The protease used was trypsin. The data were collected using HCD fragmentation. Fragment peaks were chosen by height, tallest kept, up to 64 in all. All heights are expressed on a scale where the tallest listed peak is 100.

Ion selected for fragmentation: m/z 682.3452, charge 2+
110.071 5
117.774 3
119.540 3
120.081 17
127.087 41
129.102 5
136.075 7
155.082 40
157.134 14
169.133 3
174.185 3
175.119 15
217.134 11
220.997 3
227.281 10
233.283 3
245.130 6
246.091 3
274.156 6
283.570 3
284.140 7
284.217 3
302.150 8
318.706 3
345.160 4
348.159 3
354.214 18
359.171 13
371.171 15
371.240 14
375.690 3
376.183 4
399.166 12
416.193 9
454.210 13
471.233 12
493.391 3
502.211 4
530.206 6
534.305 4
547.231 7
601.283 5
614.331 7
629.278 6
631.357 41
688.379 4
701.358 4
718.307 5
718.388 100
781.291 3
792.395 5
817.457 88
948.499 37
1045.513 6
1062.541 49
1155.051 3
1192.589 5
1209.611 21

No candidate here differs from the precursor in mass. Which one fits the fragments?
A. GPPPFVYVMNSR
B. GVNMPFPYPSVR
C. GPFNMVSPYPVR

C; GPFNMVSPYPVR.

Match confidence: secure
Fragment annotation: 175.119 y1 | 371.240 y3 | 534.305 y4 | 631.357 y5 | 718.388 y6 | 817.457 y7 | 948.499 y8 | 1062.541 y9 | 1209.611 y10 | 155.082 b2 | 302.150 b3 | 416.193 b4 | 547.231 b5 | 354.214 y3-17 | 614.331 y5-17 | 701.358 y6-17 | 1045.513 y9-17 | 1192.589 y10-17 | 284.140 b3-18 | 399.166 b4-17 | 530.206 b5-17 | 629.278 b6-17 | 127.087 a2 | 274.156 a3 | 217.134 int(PF-28) | 245.130 int(PF) | 246.091 int(NM) | 345.160 int(NMV) | 359.171 int(PFN) | 120.081 F immonium | 136.075 Y immonium